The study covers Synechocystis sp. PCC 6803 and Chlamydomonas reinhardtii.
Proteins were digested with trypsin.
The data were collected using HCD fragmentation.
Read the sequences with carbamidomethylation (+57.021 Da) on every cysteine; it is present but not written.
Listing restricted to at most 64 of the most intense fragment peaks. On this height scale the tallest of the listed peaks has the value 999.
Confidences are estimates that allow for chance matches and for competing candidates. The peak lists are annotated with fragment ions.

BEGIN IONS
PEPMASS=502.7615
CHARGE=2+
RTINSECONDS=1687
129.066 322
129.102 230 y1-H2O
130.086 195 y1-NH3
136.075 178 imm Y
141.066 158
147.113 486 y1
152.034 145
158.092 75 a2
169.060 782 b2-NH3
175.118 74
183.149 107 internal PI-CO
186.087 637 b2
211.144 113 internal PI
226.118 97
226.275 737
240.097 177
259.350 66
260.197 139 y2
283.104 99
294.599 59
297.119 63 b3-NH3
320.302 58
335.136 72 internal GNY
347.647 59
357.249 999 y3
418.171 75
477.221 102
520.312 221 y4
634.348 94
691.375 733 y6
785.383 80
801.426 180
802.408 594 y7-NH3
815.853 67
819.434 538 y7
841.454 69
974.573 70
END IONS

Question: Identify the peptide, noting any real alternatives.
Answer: GQQGNYPIK - 0.99

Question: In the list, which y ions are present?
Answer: y1, y2, y3, y4, y6 and y7.